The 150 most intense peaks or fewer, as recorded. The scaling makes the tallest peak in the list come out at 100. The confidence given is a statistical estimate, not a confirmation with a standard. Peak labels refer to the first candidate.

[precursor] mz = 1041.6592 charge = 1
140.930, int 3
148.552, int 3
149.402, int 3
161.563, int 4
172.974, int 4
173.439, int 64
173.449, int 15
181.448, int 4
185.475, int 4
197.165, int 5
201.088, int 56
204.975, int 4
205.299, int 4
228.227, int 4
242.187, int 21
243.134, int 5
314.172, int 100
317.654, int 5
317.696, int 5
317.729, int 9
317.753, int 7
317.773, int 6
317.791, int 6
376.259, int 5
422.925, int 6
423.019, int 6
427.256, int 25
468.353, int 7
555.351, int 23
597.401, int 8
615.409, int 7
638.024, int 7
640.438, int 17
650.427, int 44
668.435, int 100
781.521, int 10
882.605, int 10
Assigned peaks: 615.409 = y5; 201.088 = b2; 314.172 = b3; 427.256 = b4; 555.351 = b5; 668.435 = b6; 781.521 = b7; 243.134 = y2-18; 597.401 = y5-18; 650.427 = b6-18; 640.438 = a6; 242.187 = LK internal; 468.353 = LLKL internal
Candidate peptides:
* AELLKLIEI | 99%
Mods: none; Elemental formula: C49H88N10O14; Monoisotopic mass: 1040.6481 Da; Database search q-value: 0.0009; Measured neutral mass: 1040.652 Da; Stretches of unproven order: A1-E2, E8-I9

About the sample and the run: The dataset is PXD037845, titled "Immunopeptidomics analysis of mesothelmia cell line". Sample organism: Homo sapiens. HLA class I immunopeptidome of a patient-derived epithelioid mesothelioma cell line, explored to find candidate tumor antigens (cancer testis antigens, endogenous retrovirus-derived and modified peptides) for vaccines. HLA-I peptides were immunoprecipitated from one cell line and fractionated into 10 pooled RP-HPLC fractions, each analysed by LC-MS/MS. No protease digestion was performed before the peptides were measured. For these measurements the instrument was Orbitrap Fusion.